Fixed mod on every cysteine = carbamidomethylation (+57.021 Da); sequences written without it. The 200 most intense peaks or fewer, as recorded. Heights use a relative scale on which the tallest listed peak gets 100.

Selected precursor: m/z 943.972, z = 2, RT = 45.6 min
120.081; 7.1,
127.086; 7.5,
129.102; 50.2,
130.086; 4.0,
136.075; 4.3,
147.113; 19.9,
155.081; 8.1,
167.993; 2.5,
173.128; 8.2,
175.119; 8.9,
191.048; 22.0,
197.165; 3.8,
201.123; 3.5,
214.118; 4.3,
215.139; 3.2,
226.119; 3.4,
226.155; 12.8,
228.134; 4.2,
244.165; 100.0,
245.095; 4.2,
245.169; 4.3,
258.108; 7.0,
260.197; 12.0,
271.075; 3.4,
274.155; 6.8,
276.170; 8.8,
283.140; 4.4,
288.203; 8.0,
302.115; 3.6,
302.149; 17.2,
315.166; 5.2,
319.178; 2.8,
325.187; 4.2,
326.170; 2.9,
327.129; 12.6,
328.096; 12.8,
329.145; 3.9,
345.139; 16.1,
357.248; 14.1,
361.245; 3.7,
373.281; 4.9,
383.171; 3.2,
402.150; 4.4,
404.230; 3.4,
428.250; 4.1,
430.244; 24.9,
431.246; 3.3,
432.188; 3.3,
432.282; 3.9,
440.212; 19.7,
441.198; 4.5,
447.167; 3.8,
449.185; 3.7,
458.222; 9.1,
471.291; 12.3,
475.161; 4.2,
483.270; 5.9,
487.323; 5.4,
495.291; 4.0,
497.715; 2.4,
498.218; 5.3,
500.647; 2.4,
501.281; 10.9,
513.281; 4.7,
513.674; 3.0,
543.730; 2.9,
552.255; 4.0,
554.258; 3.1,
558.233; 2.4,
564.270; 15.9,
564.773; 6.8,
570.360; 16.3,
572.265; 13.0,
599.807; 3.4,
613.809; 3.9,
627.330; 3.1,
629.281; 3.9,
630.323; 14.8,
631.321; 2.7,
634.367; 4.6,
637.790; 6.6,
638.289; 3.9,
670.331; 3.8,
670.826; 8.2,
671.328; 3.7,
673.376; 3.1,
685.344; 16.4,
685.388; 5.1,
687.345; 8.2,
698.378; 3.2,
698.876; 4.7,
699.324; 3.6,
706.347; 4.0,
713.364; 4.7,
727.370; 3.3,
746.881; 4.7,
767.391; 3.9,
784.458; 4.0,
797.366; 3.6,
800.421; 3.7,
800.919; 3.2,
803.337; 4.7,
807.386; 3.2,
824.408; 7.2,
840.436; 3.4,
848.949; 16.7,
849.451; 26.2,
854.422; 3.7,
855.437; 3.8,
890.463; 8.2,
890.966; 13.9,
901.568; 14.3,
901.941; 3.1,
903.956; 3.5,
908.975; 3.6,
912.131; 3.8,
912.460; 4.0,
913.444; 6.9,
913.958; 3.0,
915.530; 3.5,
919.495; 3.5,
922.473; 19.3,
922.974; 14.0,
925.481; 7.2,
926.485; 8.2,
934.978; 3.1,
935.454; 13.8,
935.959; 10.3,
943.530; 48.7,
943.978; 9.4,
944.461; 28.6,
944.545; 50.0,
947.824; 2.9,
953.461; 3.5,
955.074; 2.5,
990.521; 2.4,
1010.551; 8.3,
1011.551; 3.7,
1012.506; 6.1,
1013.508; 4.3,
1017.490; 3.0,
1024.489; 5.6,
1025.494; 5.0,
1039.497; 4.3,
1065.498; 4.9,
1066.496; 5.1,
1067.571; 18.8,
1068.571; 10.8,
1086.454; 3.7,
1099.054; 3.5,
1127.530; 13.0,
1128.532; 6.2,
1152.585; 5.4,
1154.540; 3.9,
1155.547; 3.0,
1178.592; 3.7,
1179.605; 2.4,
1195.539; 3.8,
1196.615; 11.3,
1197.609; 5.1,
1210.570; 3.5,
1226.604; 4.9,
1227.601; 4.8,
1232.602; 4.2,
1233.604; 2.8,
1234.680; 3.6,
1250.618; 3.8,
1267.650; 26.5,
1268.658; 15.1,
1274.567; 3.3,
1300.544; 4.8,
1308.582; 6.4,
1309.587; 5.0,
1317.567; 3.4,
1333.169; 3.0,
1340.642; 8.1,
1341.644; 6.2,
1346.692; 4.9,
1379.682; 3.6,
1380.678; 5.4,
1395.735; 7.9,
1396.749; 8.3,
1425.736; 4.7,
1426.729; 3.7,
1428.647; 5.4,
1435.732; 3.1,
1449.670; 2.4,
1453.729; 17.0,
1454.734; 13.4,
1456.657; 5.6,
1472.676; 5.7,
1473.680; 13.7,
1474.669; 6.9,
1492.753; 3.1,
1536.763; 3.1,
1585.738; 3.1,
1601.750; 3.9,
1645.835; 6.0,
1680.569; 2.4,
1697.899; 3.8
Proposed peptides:
1. [Carbamyl]-M[Oxidation]PGFKAEGPEVDVNLPK (confident, 99%)
Formula: C83H131N21O27S
Explained intensity: 38%
Protein match: Neuroblast differentiation-associated protein AHNAK (AHNAK, Q09666)
Order taken from the database: G3-F4, P9-E10
Assigned peaks: 147.113 -> y1, 244.165 -> y2, 357.248 -> y3, 471.291 -> y4, 570.360 -> y5, 685.388 -> y6, 784.458 -> y7, 1010.551 -> y9, 1067.571 -> y10, 1196.615 -> y11, 1267.650 -> y12, 1395.735 -> y13, 698.378 -> y13++, 800.421 -> y15++, 848.949 -> y16++, 191.048 -> b1, 1317.567 -> b12, 129.102 -> y1-H2O, 130.086 -> y1-NH3, 226.155 -> y2-H2O, 1250.618 -> y12-NH3, 840.436 -> y16-NH3++, 803.337 -> b7-NH3, 1086.454 -> b10-NH3, 543.730 -> b10-NH3++, 1300.544 -> b12-NH3, 935.454 -> parent-NH3++, 258.108 -> internal-AEG, 302.149 -> internal-PGF, 325.187 -> internal-NLP, 326.170 -> internal-PEV, 329.145 -> internal-DVN, 404.230 -> internal-GFKA, 430.244 -> internal-PGFK, 441.198 -> internal-PEVD, 501.281 -> internal-PGFKA, 630.323 -> internal-PGFKAE, 120.081 -> imm F, 245.169 -> y2 isotope, 431.246 -> internal-PGFK isotope, 631.321 -> internal-PGFKAE isotope, 698.876 -> y13++ isotope, 800.919 -> y15++ isotope, 849.451 -> y16++ isotope, 935.959 -> parent-NH3++ isotope, 1011.551 -> y9 isotope, 1068.571 -> y10 isotope, 1197.609 -> y11 isotope, 1268.658 -> y12 isotope, 1396.749 -> y13 isotope

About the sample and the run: The biological material was derived from Homo sapiens. The sample: clinical group: histologically normal; time: adult; material: natural killer cells; extract: basic reversed-phase peptide fractionation; method: basic reversed-phase fractionation, LTQ Orbitrap Elite; fraction: 10. Fragmentation was carried out by HCD.